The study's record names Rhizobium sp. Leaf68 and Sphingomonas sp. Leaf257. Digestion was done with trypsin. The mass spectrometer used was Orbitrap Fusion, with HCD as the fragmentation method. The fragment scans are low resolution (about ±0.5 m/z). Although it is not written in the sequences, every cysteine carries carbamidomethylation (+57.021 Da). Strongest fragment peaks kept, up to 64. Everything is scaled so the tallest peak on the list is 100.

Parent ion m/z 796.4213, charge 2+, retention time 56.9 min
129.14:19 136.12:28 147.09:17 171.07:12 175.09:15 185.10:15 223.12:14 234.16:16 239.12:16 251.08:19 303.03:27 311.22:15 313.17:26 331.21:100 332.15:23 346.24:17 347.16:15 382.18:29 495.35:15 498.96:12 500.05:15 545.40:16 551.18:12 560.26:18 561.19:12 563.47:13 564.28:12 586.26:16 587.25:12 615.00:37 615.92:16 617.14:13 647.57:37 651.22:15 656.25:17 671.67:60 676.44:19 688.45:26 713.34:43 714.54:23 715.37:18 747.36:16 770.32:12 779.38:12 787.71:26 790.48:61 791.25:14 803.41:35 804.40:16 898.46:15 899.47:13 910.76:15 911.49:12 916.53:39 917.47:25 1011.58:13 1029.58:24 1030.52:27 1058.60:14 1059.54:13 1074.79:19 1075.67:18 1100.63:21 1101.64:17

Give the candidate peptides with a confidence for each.
YSIGAALLDKNDPSK
Reliability: very high, 99%

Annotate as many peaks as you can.
129.14 -> y(1)-H2O, 147.09 -> y(1), 223.12 -> a(2), 234.16 -> y(2), 251.08 -> b(2), 313.17 -> y(3)-H2O, 331.21 -> y(3), 346.24 -> b(3)-H2O, 560.26 -> y(5), 615.00 -> y(12)^2, 671.67 -> y(13)^2, 676.44 -> b(7), 688.45 -> y(6), 787.71 -> p-H2O^2, 803.41 -> y(7), 804.40 -> y(7) 13C, 898.46 -> y(8)-H2O, 916.53 -> y(8), 917.47 -> y(8) 13C, 1011.58 -> y(9)-H2O, 1029.58 -> y(9), 1100.63 -> y(10), 1101.64 -> y(10) 13C

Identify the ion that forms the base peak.
The signal at m/z 331.21 is annotated y(3): the last 3 residues (PSK), charge 1+.

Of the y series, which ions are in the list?
y1, y2, y3, y5, y6, y7, y8, y9, y10, y12 and y13.

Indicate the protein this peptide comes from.
Glycosidase (HKX05_10350, A0A147J7Z1, Sphingomonas sanguinis), residues 351 to 365; number of other genes with the same peptide: 3.